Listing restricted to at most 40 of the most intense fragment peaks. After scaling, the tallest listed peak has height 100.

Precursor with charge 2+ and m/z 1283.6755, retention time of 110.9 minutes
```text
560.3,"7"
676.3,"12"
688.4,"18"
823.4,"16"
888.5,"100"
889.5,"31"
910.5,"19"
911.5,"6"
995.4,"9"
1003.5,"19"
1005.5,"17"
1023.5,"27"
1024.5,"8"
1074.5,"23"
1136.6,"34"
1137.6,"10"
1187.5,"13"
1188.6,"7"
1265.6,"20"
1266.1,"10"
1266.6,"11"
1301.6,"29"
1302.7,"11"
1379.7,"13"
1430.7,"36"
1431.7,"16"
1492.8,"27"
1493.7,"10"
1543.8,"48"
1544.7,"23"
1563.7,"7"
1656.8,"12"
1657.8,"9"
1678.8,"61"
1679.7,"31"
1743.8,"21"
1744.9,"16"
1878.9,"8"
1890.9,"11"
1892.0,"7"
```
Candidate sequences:
* (+304.21)-GAENFSIIENLADSLGAAVGASR (99%)
Modified residues: a TMTpro tag on the N-terminus
Calculated monoisotopic mass: 2565.3359 Da
Mass error: +0.2 ppm
Explained intensity: 97%
Backbone bonds with an ion: 12 of 22
Organism: Streptomyces formicae
Order not shown by the fragments: G1-N4, S14-L15, G16-A17, A18-R23
Peak labels: y6 560.3; y8 688.4; y10 888.5; y11 1003.5; y12 1074.5; y13 1187.5; y14 1301.6; y15 1430.7; y16 1543.8; y17 1656.8; y18 1743.8; y19 1890.9; b4 676.3; b5 823.4; b6 910.5; b7 1023.5; b8 1136.6; b9 1265.6; b10 1379.7; b11 1492.8; b12 1563.7; b13 1678.8; b15 1878.9; b7-18 1005.5; a7 995.4; y10 isotope 889.5; b6 isotope 911.5; b7 isotope 1024.5; b8 isotope 1137.6; y13 isotope 1188.6; y14 isotope 1302.7; y15 isotope 1431.7; b11 isotope 1493.7; y16 isotope 1544.7; y17 isotope 1657.8; b13 isotope 1679.7; y18 isotope 1744.9; y19 isotope 1892.0

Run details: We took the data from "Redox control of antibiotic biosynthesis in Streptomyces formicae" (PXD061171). This sample is of Streptomyces formicae origin. Sample details: material: whole-cell biomass; medium: SFM agar; time: 5 days growth. The protein sample was treated with trypsin for digestion. Acquisition details: instrument Orbitrap Eclipse, fragmentation CID. Low-resolution MS/MS; allow 0.5 m/z on fragment masses.